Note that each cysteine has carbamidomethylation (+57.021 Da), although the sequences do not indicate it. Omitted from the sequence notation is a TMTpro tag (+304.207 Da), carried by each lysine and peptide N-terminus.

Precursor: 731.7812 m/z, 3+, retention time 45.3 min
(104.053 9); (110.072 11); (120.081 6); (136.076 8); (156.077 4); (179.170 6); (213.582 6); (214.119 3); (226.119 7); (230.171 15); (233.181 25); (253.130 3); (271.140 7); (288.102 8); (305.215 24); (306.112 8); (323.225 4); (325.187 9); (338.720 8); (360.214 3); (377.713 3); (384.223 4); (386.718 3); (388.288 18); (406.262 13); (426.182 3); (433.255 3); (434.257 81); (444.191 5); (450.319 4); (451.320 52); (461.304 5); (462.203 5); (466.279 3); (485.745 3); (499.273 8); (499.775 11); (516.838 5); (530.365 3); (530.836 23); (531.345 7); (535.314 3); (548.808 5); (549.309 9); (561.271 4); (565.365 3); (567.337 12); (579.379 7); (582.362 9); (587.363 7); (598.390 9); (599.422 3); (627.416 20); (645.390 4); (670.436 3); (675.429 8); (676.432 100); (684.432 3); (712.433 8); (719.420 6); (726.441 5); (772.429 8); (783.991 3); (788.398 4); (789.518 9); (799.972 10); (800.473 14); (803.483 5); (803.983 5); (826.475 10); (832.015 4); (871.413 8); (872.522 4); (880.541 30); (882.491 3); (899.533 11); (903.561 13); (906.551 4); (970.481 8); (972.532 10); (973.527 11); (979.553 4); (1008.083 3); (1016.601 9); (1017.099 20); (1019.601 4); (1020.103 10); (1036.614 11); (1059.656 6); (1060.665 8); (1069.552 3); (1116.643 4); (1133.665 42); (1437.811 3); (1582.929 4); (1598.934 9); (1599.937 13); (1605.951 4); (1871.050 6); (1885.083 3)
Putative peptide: EPPKPPLNNFK
Probability correct: 99%
Other contenders: none close
Modifications: only the fixed ones
Theoretical neutral mass: 2192.3139 Da
Share of listed intensity explained: 38%
Organism: Homo sapiens
Precursor neutral mass: 2192.322 Da
Fragment annotation: 434.257 is b1 | 451.320 is y1 | 1133.665 is y7 | 880.541 is y10^2 | 305.215 is whole tag | 530.836 is b4^2 | 627.416 is int(PPK) | 406.262 is a1 | 567.337 is y7^2 | 1036.614 is y6 | 826.475 is y4 | 598.390 is y2 | 325.187 is int(PLN) | 1060.665 is b4 | 675.429 is b7-18^2 | 712.433 is y3 | 587.363 is y10^3 | 120.081 is imm. F | 832.015 is y9^2 | 1116.643 is y7-17 | 684.432 is b7^2

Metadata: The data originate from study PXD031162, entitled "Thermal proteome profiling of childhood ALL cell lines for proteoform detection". Sample from Homo sapiens. Experimental condition: material: cells; health: childhood B cell precursor acute lymphoblastic leukemia; extract: soluble protein after heat treatment; fraction: 55. Enzyme: trypsin. The peptide ions were fragmented by HCD; the mass spectrometer was Q Exactive HF.